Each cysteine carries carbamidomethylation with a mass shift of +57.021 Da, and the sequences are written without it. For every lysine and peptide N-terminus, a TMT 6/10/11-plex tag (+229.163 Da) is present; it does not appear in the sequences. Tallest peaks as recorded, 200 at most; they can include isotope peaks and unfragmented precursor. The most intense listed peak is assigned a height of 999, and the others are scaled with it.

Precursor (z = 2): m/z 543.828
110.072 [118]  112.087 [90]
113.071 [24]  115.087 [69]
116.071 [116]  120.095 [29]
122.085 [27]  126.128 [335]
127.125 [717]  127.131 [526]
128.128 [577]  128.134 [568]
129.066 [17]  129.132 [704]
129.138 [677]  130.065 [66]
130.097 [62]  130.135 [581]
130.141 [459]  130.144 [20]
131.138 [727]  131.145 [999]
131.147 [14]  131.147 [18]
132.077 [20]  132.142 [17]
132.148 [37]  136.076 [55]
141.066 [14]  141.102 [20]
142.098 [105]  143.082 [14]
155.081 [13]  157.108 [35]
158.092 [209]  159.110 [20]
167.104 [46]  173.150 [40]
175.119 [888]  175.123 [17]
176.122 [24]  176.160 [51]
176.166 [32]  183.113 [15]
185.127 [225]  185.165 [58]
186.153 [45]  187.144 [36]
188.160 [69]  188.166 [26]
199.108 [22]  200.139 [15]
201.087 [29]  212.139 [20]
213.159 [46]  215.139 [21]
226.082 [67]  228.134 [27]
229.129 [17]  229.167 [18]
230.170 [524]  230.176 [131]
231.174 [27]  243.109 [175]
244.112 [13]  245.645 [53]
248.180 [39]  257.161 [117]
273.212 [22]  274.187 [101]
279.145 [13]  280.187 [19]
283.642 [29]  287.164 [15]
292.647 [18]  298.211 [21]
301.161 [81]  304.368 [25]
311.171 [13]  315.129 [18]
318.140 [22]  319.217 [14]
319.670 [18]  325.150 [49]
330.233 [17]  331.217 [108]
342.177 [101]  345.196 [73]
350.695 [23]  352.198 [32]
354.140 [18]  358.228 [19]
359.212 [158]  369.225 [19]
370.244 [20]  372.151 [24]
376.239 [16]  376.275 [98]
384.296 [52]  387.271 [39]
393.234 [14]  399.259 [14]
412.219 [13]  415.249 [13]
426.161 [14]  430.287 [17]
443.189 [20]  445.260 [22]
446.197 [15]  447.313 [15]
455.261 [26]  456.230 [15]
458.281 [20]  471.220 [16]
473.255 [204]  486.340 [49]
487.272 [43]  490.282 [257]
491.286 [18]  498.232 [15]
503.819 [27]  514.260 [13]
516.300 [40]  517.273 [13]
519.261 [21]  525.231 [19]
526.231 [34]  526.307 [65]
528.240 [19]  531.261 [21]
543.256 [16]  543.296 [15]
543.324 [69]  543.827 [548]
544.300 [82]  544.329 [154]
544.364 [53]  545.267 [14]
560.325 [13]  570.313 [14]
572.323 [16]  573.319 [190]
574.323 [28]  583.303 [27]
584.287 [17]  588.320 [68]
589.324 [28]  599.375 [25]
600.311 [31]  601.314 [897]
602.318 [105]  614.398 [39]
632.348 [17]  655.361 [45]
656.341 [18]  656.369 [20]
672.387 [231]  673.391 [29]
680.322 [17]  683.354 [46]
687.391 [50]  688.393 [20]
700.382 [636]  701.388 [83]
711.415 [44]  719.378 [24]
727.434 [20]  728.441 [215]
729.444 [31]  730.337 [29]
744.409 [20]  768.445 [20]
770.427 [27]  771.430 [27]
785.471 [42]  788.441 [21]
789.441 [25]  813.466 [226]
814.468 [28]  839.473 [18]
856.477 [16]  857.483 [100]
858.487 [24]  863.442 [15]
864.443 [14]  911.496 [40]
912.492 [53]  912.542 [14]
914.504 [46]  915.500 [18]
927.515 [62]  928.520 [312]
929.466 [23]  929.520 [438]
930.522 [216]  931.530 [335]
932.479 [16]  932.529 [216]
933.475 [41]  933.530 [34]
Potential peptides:
#1 ENQVIVR (prob. 99%)
Modified residues: only the fixed ones; Chemical formula: C44[13C]4H84N13[15N]O14; Matched intensity: 68%; Cleavages seen: 6 of 6; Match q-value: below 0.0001; Taxon: Homo sapiens; Measured neutral mass: 1085.641 Da; Order taken from the database: none
Annotation:
112.09: Imm-R-NH3
126.13: reporter
127.13: reporter
127.13: reporter
128.13: reporter
128.13: reporter
129.13: reporter
129.14: reporter
130.14: reporter
130.14: reporter
130.14: reporter
131.14: reporter
131.15: reporter
131.15: reporter
131.15: reporter
157.11: y1-H2O
158.09: y1-NH3
175.12: y1
176.12: y1 13C
185.17: int(VI-CO)
200.14: int(QV-CO)
213.16: int(VI)
228.13: int(QV)
230.17: tag ion
231.17: tag ion 13C
243.11: int(NQ)
244.11: int(NQ) 13C
257.16: y2-NH3
274.19: y2
331.22: a1
342.18: int(NQV)
359.21: b1
370.24: y3-NH3
387.27: y3
445.26: a2
455.26: int(NQVI)
456.23: b2-NH3
473.26: b2
486.34: y4
543.83: p++
544.33: p++ 13C
573.32: a3
574.32: a3 13C
583.30: b3-H2O
584.29: b3-NH3
601.31: b3
602.32: b3 13C
614.40: y5
672.39: a4
673.39: a4 13C
683.35: b4-NH3
700.38: b4
701.39: b4 13C
711.42: y6-NH3
728.44: y6
729.44: y6 13C
785.47: a5
813.47: b5
814.47: b5 13C
912.54: b6

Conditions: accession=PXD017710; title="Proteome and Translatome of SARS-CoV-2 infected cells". The sample was taken from Homo sapiens. Sample conditions: run type: fraction series; material: cells; fraction: 2. Digested with trypsin. Fragmentation: HCD; instrument: Q Exactive HF.